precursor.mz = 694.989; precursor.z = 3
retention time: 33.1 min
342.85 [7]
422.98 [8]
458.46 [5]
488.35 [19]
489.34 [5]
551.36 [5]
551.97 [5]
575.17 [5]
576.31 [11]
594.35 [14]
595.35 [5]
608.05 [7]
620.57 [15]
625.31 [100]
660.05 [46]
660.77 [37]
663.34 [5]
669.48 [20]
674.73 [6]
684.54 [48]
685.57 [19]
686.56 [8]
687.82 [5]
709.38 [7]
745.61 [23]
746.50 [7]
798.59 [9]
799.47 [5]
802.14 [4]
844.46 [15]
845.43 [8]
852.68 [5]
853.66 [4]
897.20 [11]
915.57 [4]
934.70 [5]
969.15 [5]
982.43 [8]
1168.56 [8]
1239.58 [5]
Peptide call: SEYTLDC(+57.02)LGEAC(+57.02)PVPLMK - secure, 99%
Formula: C89H143N21O30S3
Share of listed intensity explained: 49%
Order not shown by the fragments: S1-Y3, G9-E10, P13-V14, P15-M17
Ions assigned: 342.85 -> y6 2+; 422.98 -> y7 2+; 458.46 -> y8 2+; 488.35 -> y4; 489.34 -> y4 M+1; 551.36 -> y10 2+; 594.35 -> b5; 595.35 -> b5 M+1; 608.05 -> y11 2+; 620.57 -> b11 2+; 684.54 -> y6; 685.57 -> y6 M+1; 687.82 -> y12 2+; 709.38 -> b6; 745.61 -> y13 2+; 798.59 -> b14 2+; 802.14 -> y14 2+; 844.46 -> y7; 845.43 -> y7 M+1; 852.68 -> y15 2+; 915.57 -> y8; 969.15 -> b17 2+; 982.43 -> b8; 1168.56 -> b10; 1239.58 -> b11

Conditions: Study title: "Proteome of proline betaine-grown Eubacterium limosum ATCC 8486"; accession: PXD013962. In terms of species, the sample is from Eubacterium limosum. The sample: strain: ATCC 8486; material: cells; medium: defined medium with 50 mM proline betaine; treatment: growth substrate proline betaine. Digestion was done with trypsin. What were the spectra measured on? Orbitrap Fusion. Fragment masses are of low resolution, good to about 0.5 m/z.